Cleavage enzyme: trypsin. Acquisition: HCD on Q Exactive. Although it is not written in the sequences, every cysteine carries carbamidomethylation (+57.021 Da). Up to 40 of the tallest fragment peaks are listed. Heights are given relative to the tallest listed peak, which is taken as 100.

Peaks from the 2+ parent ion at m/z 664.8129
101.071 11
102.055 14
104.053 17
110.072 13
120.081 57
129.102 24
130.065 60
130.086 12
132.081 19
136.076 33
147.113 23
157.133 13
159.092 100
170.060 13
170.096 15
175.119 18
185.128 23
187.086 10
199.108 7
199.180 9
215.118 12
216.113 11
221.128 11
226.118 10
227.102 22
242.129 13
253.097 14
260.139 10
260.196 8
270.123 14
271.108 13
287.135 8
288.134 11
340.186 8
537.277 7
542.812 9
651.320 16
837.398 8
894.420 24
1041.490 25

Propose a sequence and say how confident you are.
WTFGWNNTFR
Conf.: very high, 99%

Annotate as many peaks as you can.
y1 = 175.119, y4 = 537.277, y5 = 651.320, y6 = 837.398, y7 = 894.420, y8 = 1041.490, b2 = 288.134, b2-H2O = 270.123, a2 = 260.139, imm F = 120.081, imm W = 159.092

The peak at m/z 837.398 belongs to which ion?
m/z 837.398 corresponds to y6, i.e. the last 6 residues (WNNTFR), charge 1+.

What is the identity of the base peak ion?
The signal at m/z 159.092 is annotated imm W: the immonium ion of tryptophan.

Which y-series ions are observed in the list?
y1, y4, y5, y6, y7 and y8.